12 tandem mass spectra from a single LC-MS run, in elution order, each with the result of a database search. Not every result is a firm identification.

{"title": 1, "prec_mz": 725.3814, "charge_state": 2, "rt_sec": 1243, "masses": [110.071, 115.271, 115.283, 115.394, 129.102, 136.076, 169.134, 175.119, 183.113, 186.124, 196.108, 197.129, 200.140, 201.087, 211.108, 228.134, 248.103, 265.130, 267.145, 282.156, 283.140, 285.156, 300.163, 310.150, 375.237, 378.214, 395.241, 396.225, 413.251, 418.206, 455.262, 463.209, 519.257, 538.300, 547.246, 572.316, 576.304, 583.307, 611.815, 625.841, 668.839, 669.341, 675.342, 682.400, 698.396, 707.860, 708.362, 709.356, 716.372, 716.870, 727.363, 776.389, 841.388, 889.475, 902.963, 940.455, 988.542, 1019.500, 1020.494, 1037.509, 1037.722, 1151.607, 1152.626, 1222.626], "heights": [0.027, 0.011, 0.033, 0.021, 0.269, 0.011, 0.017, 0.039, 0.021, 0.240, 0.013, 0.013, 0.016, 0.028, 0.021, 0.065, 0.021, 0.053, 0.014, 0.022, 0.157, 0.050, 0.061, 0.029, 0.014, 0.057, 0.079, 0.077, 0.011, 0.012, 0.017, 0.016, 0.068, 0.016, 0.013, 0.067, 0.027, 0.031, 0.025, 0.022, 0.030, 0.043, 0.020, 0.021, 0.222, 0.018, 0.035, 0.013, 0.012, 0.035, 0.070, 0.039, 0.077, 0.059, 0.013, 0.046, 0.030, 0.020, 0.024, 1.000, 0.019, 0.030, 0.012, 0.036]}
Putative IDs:
* LNGKPVDGMYSIR, secure, 99%
Monoisotopic mass: 1448.7446 Da
Fragment assignments: y1 (175.119), y3 (375.237), y4 (538.300), y5 (669.341), y7 (841.388), y8 (940.455), y9 (1037.509), y9^2+ (519.257), y10^2+ (583.307), y11 (1222.626), y11^2+ (611.815), y12^2+ (668.839), b2 (228.134), b3 (285.156), b4 (413.251), y9-18 (1019.500), b2-17 (211.108), b3-18 (267.145), b4-18 (395.241), b4-17 (396.225), a2 (200.140), precursor-18^2+ (716.372), precursor-17^2+ (716.870), internal-PV-28 (169.134), internal-GK (186.124), internal-PV (197.129), imm Y (136.076)

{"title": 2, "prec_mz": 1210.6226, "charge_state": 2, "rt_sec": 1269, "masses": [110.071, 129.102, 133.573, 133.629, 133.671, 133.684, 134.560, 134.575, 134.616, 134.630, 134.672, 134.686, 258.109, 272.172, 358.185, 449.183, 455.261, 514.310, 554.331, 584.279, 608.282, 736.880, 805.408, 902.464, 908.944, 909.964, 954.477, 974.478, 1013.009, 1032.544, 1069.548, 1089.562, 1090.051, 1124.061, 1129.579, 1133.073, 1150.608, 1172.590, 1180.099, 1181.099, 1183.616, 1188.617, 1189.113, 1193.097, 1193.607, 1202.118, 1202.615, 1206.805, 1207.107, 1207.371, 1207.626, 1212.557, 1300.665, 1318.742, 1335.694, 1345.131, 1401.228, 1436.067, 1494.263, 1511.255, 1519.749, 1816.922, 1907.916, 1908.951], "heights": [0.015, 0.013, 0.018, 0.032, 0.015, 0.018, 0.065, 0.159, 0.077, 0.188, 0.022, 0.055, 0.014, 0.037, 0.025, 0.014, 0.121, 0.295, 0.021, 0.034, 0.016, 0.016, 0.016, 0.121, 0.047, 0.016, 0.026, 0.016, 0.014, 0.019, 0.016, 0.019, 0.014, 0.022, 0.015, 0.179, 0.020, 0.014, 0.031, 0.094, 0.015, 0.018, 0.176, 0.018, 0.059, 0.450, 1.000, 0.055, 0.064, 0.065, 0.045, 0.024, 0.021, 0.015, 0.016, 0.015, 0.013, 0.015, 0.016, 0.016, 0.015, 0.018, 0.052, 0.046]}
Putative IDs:
* SRNPEAYRELYTITPDKNPR, probable, 90%
Monoisotopic mass: 2419.2244 Da
Fragment assignments: y2 (272.172), y4 (514.310), b3 (358.185), b5 (584.279), b8 (974.478), precursor-17^2+ (1202.118), precursor-17^2+ isotope (1202.615)

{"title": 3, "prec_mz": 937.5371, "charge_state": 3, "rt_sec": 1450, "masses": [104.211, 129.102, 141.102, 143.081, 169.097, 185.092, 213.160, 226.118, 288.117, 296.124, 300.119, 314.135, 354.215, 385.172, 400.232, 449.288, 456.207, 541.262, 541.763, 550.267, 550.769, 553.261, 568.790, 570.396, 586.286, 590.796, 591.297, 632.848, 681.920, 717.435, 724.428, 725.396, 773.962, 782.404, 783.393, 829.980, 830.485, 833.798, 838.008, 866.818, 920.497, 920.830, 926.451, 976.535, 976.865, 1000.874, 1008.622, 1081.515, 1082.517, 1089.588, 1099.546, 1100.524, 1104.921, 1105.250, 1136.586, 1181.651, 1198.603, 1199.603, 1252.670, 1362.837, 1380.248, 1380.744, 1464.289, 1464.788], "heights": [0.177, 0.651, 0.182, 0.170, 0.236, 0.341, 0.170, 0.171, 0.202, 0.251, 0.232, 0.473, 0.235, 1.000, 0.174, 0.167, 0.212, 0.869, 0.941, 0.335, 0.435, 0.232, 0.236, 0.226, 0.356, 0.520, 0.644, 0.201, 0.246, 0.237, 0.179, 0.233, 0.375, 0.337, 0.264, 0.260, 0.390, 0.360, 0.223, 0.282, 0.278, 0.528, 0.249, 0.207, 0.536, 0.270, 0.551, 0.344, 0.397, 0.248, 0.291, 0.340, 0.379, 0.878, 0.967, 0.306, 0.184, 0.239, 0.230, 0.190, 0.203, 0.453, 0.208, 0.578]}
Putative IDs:
* VIVHGKKDLIGVMGVKPIHVMSPAER, uncertain, 60%
Fragment assignments: y8 (926.451), y10 (1136.586), y10^2+ (568.790), y11^2+ (632.848), y22^2+ (1181.651), y23^3+ (833.798), y24^3+ (866.818), b2 (213.160), b4 (449.288), b14^2+ (724.428), b15^2+ (773.962), b16^2+ (838.008)

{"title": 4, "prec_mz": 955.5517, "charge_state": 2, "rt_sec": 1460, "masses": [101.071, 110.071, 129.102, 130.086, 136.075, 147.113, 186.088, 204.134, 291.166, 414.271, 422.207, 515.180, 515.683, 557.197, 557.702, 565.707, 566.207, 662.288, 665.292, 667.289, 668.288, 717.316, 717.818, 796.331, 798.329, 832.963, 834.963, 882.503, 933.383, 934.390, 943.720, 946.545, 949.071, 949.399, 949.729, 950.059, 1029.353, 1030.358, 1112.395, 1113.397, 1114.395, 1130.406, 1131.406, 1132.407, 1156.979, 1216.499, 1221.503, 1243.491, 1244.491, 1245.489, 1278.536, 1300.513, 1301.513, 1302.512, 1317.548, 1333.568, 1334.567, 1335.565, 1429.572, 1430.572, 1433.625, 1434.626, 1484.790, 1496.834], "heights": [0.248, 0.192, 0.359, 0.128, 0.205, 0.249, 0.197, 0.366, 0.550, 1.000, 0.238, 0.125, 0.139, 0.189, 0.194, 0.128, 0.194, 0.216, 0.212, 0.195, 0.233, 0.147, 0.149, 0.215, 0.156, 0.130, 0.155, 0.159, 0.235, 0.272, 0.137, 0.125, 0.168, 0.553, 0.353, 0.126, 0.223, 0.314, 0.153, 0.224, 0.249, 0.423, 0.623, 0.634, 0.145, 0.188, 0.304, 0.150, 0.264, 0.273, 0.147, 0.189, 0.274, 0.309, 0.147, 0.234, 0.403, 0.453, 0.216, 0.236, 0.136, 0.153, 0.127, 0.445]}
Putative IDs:
* KLIAGAEEKLNTLDPAVK, probable, 90%
Monoisotopic mass: 1909.0884 Da
Fragment assignments: y1 (147.113), y4 (414.271), y14 (1484.790), y16^2+ (834.963), b14 (1496.834), b16^2+ (832.963), b17^2+ (882.503), y1-18 (129.102), y1-17 (130.086), precursor-18^2+ (946.545)

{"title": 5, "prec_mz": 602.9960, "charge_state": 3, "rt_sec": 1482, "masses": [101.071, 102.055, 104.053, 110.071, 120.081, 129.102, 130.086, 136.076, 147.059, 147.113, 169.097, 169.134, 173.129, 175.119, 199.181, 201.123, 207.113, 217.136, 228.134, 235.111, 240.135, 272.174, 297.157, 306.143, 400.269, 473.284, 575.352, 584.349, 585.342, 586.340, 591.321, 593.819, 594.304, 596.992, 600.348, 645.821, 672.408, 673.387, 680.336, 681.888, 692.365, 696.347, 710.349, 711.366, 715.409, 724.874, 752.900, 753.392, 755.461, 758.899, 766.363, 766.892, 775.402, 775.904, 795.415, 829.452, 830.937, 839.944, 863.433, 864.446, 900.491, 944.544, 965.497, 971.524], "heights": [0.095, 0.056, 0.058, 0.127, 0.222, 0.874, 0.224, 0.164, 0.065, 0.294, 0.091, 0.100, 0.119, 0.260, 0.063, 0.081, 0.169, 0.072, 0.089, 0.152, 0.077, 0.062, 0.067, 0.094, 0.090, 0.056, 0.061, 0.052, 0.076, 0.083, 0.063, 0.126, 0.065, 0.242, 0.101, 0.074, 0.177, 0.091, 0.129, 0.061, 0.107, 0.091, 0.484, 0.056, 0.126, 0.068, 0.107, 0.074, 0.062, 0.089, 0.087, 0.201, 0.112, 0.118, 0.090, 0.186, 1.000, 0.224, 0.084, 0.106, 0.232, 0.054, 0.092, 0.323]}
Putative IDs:
* SLDEYRRQLEELKK, probable, 90%
Monoisotopic mass: 1805.9636 Da
Fragment assignments: y1 (147.113), y10^2+ (681.888), b2 (201.123), b10^2+ (645.821), b11^2+ (710.349), b12^2+ (766.892), b13^2+ (830.937), y1-18 (129.102), y1-17 (130.086), y10-17^2+ (673.387), y12-17^2+ (795.415), a2 (173.129), precursor-18^3+ (596.992), imm Q (101.071), imm E (102.055), imm Y (136.076)
Likely co-fragmented peptide: AYAANLENIAR (2+), giving y1 (175.119), b3 (306.143), y4 (473.284), y6 (715.409), y7 (829.452), y8 (900.491), y9 (971.524)

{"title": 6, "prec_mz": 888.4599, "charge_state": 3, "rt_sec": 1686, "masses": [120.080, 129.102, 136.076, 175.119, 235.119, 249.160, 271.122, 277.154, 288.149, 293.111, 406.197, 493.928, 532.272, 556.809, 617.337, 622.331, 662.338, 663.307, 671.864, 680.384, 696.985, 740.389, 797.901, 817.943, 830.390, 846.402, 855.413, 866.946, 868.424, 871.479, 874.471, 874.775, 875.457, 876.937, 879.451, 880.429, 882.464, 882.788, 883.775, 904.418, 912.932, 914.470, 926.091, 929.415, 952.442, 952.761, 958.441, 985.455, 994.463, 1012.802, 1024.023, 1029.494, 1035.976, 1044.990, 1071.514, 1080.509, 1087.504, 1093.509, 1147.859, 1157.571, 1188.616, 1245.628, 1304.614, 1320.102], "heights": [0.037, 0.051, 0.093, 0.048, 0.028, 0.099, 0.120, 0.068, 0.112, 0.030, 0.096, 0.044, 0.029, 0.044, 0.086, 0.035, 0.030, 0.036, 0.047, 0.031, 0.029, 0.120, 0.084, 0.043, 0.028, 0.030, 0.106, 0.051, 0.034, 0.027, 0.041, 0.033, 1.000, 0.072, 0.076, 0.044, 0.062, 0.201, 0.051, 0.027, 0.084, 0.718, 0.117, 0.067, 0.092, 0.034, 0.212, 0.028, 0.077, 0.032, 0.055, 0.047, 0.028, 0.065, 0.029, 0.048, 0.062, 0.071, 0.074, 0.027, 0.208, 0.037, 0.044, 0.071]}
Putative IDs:
* MRPLRPHIQMVFQDPAESLNQR, probable, 90%
Monoisotopic mass: 2662.3584 Da
Fragment assignments: y1 (175.119), y5 (617.337), y8 (914.470), y9 (1029.494), y11 (1304.614), y20^2+ (1188.616), b2 (288.149), b11^2+ (680.384), b13^2+ (817.943), b14^2+ (875.457), b17^2+ (1024.023), b2-17 (271.122), b7-17 (871.479), b9-17^2+ (556.809), b10-17^2+ (622.331), b11-17^2+ (671.864), b14-17^2+ (866.946), precursor-18^3+ (882.464), precursor-17^3+ (882.788), internal-PH (235.119), imm F (120.080)

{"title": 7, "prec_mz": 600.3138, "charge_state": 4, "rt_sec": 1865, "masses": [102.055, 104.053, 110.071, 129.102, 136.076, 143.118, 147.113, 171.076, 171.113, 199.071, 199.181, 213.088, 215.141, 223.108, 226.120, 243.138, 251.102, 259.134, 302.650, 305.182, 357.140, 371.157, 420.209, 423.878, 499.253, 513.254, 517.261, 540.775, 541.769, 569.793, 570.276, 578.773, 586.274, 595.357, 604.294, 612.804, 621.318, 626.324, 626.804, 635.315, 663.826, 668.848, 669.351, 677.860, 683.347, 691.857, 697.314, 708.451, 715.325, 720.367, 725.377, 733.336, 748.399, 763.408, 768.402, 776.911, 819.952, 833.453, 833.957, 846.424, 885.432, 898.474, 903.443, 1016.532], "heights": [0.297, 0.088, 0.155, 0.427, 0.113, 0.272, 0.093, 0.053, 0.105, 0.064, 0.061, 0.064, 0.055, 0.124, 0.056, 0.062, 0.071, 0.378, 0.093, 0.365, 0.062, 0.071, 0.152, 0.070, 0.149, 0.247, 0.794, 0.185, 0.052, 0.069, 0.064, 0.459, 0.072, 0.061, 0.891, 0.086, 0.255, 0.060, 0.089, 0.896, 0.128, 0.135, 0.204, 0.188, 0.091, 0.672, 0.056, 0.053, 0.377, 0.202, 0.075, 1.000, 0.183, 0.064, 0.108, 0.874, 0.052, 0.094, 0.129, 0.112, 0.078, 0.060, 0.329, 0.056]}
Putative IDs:
* KNKWMAEHMLLLGIESPDGTK, secure, 99%
Monoisotopic mass: 2397.2185 Da
Fragment assignments: y1 (147.113), y3 (305.182), y4 (420.209), y5 (517.261), y5^2+ (259.134), y6 (604.294), y6^2+ (302.650), y7 (733.336), y8 (846.424), y9 (903.443), y10 (1016.532), b8^2+ (513.254), b9^2+ (578.773), b10^2+ (635.315), b10^3+ (423.878), b11^2+ (691.857), b12^2+ (748.399), b13^2+ (776.911), b14^2+ (833.453), y1-18 (129.102), y5-18 (499.253), y7-18 (715.325), y9-18 (885.432), b2-17 (226.120), b10-17^2+ (626.804), b11-17^2+ (683.347), b13-17^2+ (768.402), internal-LG-28 (143.118), internal-LG (171.113), internal-PD (213.088), internal-SPDG (357.140), internal-PDGT (371.157), imm E (102.055), imm M (104.053), imm H (110.071), b14^2+ isotope (833.957)

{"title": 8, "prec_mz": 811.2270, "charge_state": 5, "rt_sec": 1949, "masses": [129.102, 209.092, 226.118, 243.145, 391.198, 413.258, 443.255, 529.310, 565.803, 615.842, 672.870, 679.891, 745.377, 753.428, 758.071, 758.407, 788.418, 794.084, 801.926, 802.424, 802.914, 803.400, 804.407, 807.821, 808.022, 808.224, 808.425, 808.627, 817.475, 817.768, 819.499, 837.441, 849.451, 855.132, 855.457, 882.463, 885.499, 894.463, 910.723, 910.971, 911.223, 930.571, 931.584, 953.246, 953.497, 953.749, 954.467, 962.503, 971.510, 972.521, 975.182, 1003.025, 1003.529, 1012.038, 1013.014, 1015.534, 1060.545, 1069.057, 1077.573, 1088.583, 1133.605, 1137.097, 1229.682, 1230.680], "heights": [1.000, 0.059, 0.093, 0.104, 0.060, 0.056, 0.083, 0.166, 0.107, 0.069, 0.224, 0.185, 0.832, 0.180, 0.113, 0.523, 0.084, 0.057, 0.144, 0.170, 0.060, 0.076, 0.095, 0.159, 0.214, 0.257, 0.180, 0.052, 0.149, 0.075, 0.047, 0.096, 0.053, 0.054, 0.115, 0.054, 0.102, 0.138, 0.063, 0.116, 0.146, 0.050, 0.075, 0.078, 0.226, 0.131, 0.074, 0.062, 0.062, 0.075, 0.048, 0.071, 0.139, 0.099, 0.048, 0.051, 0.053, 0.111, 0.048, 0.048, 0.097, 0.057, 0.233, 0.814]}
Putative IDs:
* NKGINGADAQEALDRVGITVNKNAIPFDTGSPMKPSGIR, probable, 90%
Monoisotopic mass: 4051.0909 Da
Fragment assignments: y5 (529.310), y8 (885.499), y8^2+ (443.255), y9 (972.521), y11^2+ (565.803), y14^2+ (745.377), y15^2+ (801.926), y16^2+ (837.441), y17^2+ (894.463), y19^2+ (1015.534), y38^5+ (788.418), b2 (243.145), b4 (413.258), b19^2+ (962.503), b20^2+ (1012.038), b21^2+ (1069.057), b25^3+ (855.132), b2-17 (226.118), b19-18^2+ (953.497), b20-18^2+ (1003.025), b20-17^2+ (1003.529), b21-17^2+ (1060.545), precursor-17^5+ (807.821), y15^2+ isotope (802.424), precursor-17^5+ isotope (808.022), precursor-17^5+ 2nd isotope (808.224), precursor-17^5+ 3rd isotope (808.425)
Likely co-fragmented peptide: DFKPSDLPPYTLVK (2+), giving b3 (391.198), b7 (803.400), y8 (930.571), y11 (1229.682)

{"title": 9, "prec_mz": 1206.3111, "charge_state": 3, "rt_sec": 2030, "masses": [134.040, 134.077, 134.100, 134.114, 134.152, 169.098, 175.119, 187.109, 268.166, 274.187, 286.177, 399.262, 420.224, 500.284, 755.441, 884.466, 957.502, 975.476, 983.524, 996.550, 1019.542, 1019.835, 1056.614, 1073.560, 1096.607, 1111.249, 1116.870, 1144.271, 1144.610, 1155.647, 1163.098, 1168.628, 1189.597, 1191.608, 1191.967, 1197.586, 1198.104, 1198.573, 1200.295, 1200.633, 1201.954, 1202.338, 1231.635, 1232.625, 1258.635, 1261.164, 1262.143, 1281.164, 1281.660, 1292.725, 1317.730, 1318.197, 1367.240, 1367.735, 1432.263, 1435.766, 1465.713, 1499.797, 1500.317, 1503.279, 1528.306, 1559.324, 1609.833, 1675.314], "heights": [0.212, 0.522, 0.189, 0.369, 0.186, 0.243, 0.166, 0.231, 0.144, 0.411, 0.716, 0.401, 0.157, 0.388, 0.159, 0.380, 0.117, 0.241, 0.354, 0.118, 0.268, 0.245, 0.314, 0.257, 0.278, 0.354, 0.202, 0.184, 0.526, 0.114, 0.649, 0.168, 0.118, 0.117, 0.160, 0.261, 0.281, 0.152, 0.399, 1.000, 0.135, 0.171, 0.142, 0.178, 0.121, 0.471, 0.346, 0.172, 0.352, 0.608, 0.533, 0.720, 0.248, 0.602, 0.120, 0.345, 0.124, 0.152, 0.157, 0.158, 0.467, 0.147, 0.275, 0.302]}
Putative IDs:
* SVVLYGQHVLGEELTSRQVNDHVSTIAAIPEVR, secure, 99%
Monoisotopic mass: 3615.9009 Da
Fragment assignments: y1 (175.119), y2 (274.187), y4 (500.284), y7 (755.441), y10 (1056.614), y12 (1292.725), y18^2+ (996.550), y23^2+ (1261.164), y25^2+ (1367.240), y26^2+ (1435.766), y27^2+ (1499.797), y28^2+ (1528.306), y29^2+ (1609.833), y30^3+ (1111.249), y31^3+ (1144.271), b2 (187.109), b3 (286.177), b4 (399.262), b8 (884.466), b9 (983.524), b10 (1096.607), b21^2+ (1163.098), b22^2+ (1231.635), b23^2+ (1281.164), b29^2+ (1559.324), b2-18 (169.098), b3-18 (268.166), precursor-18^3+ (1200.295), precursor-17^3+ (1200.633), y31^3+ isotope (1144.610), b23^2+ isotope (1281.660), y25^2+ isotope (1367.735)

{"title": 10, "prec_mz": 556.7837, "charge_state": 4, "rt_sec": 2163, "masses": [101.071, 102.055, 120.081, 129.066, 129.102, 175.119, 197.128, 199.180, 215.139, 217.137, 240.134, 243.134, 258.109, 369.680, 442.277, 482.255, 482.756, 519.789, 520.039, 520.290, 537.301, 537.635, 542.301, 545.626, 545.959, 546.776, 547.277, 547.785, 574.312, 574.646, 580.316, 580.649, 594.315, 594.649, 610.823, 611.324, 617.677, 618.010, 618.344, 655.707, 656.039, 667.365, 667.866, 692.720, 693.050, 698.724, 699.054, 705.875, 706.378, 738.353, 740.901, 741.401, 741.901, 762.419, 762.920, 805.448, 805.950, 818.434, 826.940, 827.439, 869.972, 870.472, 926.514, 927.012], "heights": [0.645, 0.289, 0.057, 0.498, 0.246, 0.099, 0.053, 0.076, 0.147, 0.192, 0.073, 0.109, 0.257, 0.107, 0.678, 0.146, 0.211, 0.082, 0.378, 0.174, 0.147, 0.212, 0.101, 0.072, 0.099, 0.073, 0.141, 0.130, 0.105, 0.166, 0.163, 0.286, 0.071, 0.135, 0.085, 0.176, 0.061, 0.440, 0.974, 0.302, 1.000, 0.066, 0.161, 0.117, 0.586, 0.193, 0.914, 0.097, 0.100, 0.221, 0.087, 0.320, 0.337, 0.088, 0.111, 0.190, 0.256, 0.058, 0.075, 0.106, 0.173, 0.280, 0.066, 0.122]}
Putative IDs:
* MIAADEDIWKTLVPEEAHR, uncertain, 60%
Fragment assignments: y1 (175.119), y6 (738.353), y6^2+ (369.680), a2 (217.137), imm E (102.055)

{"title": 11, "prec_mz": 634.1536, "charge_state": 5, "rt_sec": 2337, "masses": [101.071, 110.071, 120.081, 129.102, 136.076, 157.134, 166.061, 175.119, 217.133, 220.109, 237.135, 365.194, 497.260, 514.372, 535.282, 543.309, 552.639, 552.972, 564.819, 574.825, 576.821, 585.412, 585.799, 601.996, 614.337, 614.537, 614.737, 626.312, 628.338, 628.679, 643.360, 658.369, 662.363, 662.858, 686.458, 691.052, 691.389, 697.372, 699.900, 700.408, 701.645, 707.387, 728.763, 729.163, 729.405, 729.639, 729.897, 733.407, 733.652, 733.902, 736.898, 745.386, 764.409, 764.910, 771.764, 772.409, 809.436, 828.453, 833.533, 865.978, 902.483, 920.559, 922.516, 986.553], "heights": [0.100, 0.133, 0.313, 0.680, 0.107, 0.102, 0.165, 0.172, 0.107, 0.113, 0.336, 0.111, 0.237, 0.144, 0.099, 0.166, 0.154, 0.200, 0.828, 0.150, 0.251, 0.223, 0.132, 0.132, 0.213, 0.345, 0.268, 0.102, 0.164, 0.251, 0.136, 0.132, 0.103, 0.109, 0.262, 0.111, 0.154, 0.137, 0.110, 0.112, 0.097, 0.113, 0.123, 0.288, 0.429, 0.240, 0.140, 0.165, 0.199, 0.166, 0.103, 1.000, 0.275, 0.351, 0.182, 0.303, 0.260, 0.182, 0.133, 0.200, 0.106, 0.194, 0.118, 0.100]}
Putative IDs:
* VHQFDKVELVQILKPEDSFRELEVLR, probable, 90%
Monoisotopic mass: 3165.7186 Da
Fragment assignments: y1 (175.119), y9^2+ (574.825), y12^2+ (745.386), y12^3+ (497.260), y13^2+ (809.436), y14^2+ (865.978), y15^2+ (922.516), y16^2+ (986.553), y17^3+ (691.052), y19^3+ (771.764), y25^5+ (614.337), b2 (237.135), b3 (365.194), b11^2+ (662.363), imm Q (101.071), imm H (110.071), imm F (120.081), y25^5+ isotope (614.537), y25^5+ 2nd isotope (614.737), y17^3+ isotope (691.389)
Likely co-fragmented peptide: NGHLKFSPTSFTALLLR (3+), giving y4 (514.372), y5 (585.412), y6 (686.458), y8 (920.559)

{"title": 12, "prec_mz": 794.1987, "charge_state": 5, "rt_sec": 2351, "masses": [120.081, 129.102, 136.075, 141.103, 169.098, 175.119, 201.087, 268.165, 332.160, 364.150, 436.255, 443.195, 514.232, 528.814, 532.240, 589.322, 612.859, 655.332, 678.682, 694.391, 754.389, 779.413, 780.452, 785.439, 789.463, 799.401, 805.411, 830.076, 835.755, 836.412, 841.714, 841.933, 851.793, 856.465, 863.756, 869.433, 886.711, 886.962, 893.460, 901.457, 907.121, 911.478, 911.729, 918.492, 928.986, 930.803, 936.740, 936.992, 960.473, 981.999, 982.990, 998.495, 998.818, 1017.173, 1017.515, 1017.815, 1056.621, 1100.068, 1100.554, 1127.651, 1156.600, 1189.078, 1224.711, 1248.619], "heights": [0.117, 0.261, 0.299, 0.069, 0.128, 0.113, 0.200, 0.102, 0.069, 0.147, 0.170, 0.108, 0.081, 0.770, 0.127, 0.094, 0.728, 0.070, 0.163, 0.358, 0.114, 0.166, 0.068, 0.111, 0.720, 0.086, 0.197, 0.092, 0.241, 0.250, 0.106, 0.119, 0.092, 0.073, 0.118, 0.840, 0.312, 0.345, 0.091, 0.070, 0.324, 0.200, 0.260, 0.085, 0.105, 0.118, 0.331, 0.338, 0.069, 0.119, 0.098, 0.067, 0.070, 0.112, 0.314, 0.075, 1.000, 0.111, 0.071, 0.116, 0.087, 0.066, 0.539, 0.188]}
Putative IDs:
* KYPTVSEIGDSAITEDNLAGFLHEYMYRHGQLRR, probable, 90%
Monoisotopic mass: 3965.9483 Da
Fragment assignments: y1 (175.119), y15^2+ (981.999), y16^2+ (1017.515), y16^3+ (678.682), y18^3+ (754.389), y20^3+ (835.755), y21^3+ (869.433), y22^3+ (907.121), y23^3+ (930.803), y26^3+ (1017.173), b7 (805.411), b8 (918.492), b12 (1248.619), b8-17 (901.457), imm F (120.081), imm Y (136.075)
Likely co-fragmented peptide: EAYPAPGIPVIFSAR (2+), giving b2 (201.087), b3 (364.150), b5 (532.240), y7 (789.463), b8 (799.401), y10 (1056.621), y12 (1224.711)

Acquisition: Biological source: Akkermansia muciniphila ATCC BAA-835. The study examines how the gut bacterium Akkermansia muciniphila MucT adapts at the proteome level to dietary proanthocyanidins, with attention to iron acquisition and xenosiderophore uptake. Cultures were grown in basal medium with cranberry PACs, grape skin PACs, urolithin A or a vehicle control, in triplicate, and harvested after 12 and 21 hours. Experimental condition: strain: MucT (ATCC BAA-835); material: cells; medium: basal medium; treatment: vehicle control; time: 12 h. Digestion enzyme: trypsin. Recorded with HCD fragmentation (instrument: Orbitrap Exploris 480).